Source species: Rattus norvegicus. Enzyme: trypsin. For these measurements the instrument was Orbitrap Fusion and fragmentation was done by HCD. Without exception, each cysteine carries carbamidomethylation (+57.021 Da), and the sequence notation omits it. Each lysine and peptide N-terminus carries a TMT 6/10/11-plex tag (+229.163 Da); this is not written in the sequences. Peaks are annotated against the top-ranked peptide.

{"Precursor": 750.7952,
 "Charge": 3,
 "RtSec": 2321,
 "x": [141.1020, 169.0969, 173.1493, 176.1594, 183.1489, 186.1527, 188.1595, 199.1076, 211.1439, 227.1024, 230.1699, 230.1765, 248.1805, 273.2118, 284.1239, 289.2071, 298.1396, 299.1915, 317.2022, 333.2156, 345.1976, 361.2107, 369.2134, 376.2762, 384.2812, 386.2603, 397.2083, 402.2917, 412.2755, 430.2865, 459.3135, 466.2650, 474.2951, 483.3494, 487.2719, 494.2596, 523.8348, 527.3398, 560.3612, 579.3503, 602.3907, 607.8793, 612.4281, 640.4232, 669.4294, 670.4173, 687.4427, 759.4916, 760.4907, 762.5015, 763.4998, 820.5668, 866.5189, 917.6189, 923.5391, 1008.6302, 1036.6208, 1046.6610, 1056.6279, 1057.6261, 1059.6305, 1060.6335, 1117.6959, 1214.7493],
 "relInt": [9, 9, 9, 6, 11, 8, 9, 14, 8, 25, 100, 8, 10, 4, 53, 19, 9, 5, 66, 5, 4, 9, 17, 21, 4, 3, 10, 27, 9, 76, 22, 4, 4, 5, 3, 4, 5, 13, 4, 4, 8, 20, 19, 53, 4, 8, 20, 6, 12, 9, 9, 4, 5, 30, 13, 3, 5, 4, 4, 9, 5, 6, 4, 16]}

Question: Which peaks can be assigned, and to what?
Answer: 230.17 = tag ion; 430.29 = b2; 317.20 = b1; 284.12 = PEG internal; 640.42 = b4; 917.62 = y4; 402.29 = a2; 227.10 = PE internal; 459.31 = y4^2+; 376.28 = y1; 607.88 = y7^2+; 612.43 = a4; 289.21 = a1; 1214.75 = y7; 199.11 = PE-28 internal; 527.34 = b3; 923.54 = b7; 183.15 = LP-28 internal; 397.21 = LPEG internal; 412.28 = b2-18; 298.14 = PAE internal; 169.10 = PA internal; 141.10 = PA-28 internal; 211.14 = LP internal; 523.83 = y5^2+; 866.52 = b6; 1036.62 = b8; 1117.70 = y6; 820.57 = y3; 1046.66 = y5; 494.26 = PLPEG internal; 1008.63 = a8

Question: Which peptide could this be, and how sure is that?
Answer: SLPLPEGLPAEPSKK 99%

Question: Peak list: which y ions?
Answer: y1, y3, y4, y5, y6 and y7.

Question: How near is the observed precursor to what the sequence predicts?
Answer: Calculation gives m/z 750.7941, hence an error of +1.5 ppm.